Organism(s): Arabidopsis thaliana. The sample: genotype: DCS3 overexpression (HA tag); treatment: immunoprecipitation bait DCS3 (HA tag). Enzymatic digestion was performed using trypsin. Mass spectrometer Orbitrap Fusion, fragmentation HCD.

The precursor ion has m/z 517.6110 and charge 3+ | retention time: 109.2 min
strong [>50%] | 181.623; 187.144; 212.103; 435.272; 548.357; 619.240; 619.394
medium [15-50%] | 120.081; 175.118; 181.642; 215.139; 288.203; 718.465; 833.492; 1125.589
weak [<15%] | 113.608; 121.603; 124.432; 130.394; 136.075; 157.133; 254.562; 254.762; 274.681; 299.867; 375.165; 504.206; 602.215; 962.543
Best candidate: TLPNYEDVALFLR
Match confidence: secure, 99%
Mods: none; Elemental formula: C72H111N17O21; Monoisotopic mass: 1549.8140 Da; Precursor error: -1.9 ppm; Intensity explained: 81%; Cleavages seen: 10 of 12; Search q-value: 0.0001; Order taken from the database: T1-L2, P3-N4
Peak identities:
- 187.144: a2
- 548.357: y4
- 435.272: y3
- 619.394: y5
- 212.103: int(PN)
- 619.240: int(PNYED)
- 833.492: y7
- 215.139: b2
- 175.118: y1
- 1125.589: y9
- 718.465: y6
- 120.081: Imm-F
- 288.203: y2
- 375.165: int(PNY)
- 962.543: y8
- 504.206: int(PNYE)
- 136.075: Imm-Y
- 274.681: y4^2